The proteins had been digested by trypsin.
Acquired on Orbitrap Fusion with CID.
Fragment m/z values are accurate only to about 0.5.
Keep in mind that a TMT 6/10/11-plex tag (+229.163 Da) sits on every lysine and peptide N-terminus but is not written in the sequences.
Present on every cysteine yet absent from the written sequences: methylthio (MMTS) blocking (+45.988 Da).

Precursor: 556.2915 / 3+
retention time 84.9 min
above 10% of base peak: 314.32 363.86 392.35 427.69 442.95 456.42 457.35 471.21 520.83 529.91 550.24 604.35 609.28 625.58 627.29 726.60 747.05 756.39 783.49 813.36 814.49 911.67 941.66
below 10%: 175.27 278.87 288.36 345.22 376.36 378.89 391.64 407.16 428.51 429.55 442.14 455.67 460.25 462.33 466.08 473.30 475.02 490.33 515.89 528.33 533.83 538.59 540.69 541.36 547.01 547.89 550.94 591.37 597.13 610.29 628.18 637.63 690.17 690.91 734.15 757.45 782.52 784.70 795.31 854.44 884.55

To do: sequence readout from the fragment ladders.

The neutral mass calculated from the precursor m/z 556.2915 and charge 3+ is 1665.853 Da.

In the y series, reading runs from the C-terminus and begins at water plus a proton (19.018):
y1 175.27: +156.25 = R
y2 288.36: +113.09 = L/I
y3 345.22: +56.86 = G
y4 460.25: +115.03 = D
y5 609.28: +149.03 = C(+45.99)
y6 756.39: +147.11 = F
y7 813.36: +56.97 = G
y8 884.55: +71.19 = A
y9 941.66: +57.11 = G
Remaining mass between the last y ion and MH+: 725.20 = an open gap

b ladder, read from the N-terminal end, beginning with a proton (1.007):
b ion 627.29: +626.28 = an open gap
b ion 726.60: +99.31 = V
b ion 783.49: +56.89 = G
b ion 854.44: +70.95 = A
b ion 911.67: +57.23 = G

Putting the steps together: (626.28 Da)VGAGFCDGLR. This is not a full sequence. Mass does not tell L from I, so L stands for either.

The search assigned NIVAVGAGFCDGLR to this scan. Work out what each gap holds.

Gap 626.28 -> [+229.1629]-NIVA (626.395)
Peptide mass: 1665.853 Da (calculated).

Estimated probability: 99%
Identified fragments:
ion	m/z
y1	175.27
y2	288.36
y3	345.22
y4	460.25
y5	609.28
y6	756.39
y7	813.36
y7++	407.16
y8	884.55
y8++	442.95
y9	941.66
y9++	471.21
b4	627.29
b4++	314.32
b5	726.60
b5++	363.86
b6	783.49
b6++	392.35
b7	854.44
b7++	427.69
b8	911.67
b8++	456.42
b9++	529.91
b10++	604.35
b13++	747.05
y5-H2O	591.37
y10++ or b9-H2O++	520.83
y5 isotope	610.29
b4 isotope	628.18
y6 isotope	757.45
y7 isotope	814.49